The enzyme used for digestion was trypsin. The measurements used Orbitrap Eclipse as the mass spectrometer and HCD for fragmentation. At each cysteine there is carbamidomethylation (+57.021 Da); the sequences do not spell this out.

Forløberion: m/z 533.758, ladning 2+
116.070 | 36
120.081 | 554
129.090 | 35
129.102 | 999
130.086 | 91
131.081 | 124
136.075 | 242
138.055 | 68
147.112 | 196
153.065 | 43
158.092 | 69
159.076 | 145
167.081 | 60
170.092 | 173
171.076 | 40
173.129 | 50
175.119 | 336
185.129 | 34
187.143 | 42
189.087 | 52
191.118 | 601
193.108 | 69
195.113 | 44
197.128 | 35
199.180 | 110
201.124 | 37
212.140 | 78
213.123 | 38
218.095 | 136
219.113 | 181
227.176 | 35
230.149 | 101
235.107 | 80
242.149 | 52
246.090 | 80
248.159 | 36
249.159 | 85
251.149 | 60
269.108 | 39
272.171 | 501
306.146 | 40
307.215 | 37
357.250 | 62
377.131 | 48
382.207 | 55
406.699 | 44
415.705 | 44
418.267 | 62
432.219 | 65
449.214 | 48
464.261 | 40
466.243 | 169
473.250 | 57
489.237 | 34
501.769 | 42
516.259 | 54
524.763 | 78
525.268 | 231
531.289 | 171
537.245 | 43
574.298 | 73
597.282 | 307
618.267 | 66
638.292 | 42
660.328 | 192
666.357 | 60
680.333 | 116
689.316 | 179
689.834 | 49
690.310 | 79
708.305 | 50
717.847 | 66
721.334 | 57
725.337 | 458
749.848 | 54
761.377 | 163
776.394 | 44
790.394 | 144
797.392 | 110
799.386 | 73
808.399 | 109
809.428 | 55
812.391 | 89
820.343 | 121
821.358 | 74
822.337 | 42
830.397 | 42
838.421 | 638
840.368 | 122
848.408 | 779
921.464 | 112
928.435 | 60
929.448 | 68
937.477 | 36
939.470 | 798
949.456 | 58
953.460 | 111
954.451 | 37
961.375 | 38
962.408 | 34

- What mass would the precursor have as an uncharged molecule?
  Taking the proton mass 1.00728 off the m/z and then multiplying by 2 gives 1065.501 Da.

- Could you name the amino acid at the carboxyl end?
  Arginine, i.e. R.

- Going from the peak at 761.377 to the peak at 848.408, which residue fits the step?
  Gap of 87.031 observed, consistent with residue mass 87.032 for serine (S).

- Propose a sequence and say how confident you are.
  AFSTEVQER
Certainty: 99%

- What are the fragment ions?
  y1 (175.12), y3 (432.22), y4 (531.29), y5 (660.33), y6 (761.38), y7 (848.41), b2 (219.11), b3 (306.15), y1-NH3 (158.09), y7-H2O (830.40), y7-H2O^2 (415.71), y8-H2O^2 (489.24), a2 (191.12), immonium F (120.08)
Another precursor seems to contribute: KTIQMGSFR, charge 2, m/z 534.29; its peaks: b2 (230.15), y4 (466.24), y5 (597.28), y6 (725.34), y7 (838.42), y8 (939.47)